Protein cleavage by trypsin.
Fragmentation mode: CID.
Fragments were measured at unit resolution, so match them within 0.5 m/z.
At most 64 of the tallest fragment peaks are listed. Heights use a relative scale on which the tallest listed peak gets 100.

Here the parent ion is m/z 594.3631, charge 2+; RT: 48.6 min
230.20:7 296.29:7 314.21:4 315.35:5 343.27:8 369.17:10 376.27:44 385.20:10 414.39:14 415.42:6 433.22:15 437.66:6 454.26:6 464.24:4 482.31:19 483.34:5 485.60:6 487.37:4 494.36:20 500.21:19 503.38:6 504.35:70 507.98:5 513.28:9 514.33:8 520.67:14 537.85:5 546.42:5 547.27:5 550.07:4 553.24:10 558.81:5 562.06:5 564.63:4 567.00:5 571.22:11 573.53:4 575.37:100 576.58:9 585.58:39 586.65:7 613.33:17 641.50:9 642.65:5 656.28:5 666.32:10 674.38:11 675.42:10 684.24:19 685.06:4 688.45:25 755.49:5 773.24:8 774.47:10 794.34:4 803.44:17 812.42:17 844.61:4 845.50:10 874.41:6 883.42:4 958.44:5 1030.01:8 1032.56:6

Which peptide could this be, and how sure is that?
{"ISLADIAQK[TMT6plex]": "99%"}

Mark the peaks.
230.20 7 ?
296.29 7 b3-H2O
314.21 4 b3
315.35 5 ?
343.27 8 ?
369.17 10 ?
376.27 44 y1
385.20 10 b4
414.39 14 ?
415.42 6 ?
433.22 15 ?
437.66 6 ?
454.26 6 ?
464.24 4 ?
482.31 19 b5-H2O
483.34 5 b5-H2O 13C
485.60 6 ?
487.37 4 y2-NH3
494.36 20 y7^2
500.21 19 b5
503.38 6 ?
504.35 70 y2
507.98 5 ?
513.28 9 ?
514.33 8 ?
520.67 14 ?
537.85 5 y8^2
546.42 5 ?
547.27 5 ?
550.07 4 ?
553.24 10 ?
558.81 5 ?
562.06 5 ?
564.63 4 ?
567.00 5 ?
571.22 11 ?
573.53 4 ?
575.37 100 y3
576.58 9 ?
585.58 39 parent-H2O^2
586.65 7 ?
613.33 17 b6
641.50 9 ?
642.65 5 ?
656.28 5 ?
666.32 10 b7-H2O
674.38 11 ?
675.42 10 ?
684.24 19 b7
685.06 4 b7 13C
688.45 25 y4
755.49 5 ?
773.24 8 ?
774.47 10 ?
794.34 4 b8-H2O
803.44 17 y5
812.42 17 b8
844.61 4 ?
845.50 10 ?
874.41 6 y6
883.42 4 ?
958.44 5 ?
1030.01 8 ?
1032.56 6 ?

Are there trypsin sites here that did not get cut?
There are none.

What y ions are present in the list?
y1, y2, y3, y4, y5, y6, y7 and y8.

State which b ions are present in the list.
b3, b4, b5, b6, b7 and b8.

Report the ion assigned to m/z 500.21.
m/z 500.21 corresponds to b5, i.e. the first 5 residues (ISLAD), charge 1+.